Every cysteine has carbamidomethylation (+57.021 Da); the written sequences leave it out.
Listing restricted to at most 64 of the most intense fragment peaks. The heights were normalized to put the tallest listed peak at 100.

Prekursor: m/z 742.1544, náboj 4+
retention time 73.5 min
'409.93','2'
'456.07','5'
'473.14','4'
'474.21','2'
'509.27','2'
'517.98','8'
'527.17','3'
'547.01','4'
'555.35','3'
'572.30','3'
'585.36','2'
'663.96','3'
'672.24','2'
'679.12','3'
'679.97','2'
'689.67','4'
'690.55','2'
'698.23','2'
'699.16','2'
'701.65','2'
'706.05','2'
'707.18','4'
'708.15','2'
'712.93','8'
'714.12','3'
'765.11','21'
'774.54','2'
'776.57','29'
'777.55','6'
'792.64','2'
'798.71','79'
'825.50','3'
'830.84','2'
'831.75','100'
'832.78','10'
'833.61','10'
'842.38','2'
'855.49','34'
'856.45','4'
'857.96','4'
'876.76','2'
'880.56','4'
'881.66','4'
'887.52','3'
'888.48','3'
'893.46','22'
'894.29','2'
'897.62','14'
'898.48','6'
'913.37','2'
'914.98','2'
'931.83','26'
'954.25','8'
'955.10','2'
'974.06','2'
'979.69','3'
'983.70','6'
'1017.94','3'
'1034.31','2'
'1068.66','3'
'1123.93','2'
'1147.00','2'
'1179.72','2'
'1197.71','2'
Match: GDDNAVTGVTKIELPQFSIVDYKLITK with an M+1 precursor [99%]
PTMs: none
Calculated mass: 2963.5856 Da
Share of listed intensity explained: 70%
Cleavages seen: 12 of 26
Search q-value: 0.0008
Precursor neutral mass: 2964.588 Da (M+1 peak)
Peak labels:
- 831.75: y22+++
- 798.71: y21+++
- 855.49: y23+++
- 776.57: y13++
- 931.83: y25+++
- 893.46: b17++ or y24+++
- 765.11: y20+++
- 897.62: y15++
- 517.98: y13+++
- 954.25: y16++
- 880.56: y7+
- 473.14: b5+
- 979.69: y8+
- 1068.66: y18++
- 572.30: b6+
- 1179.72: y10+

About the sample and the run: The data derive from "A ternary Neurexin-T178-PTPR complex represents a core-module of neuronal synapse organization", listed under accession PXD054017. Organisms in this study: Mus musculus and Rattus norvegicus. Sample details: material: brain membrane fraction; treatment: affinity purification with anti-GBRA1; method: Orbitrap Elite, CID top10. The enzyme used for digestion was trypsin. Fragment m/z values are accurate only to about 0.5.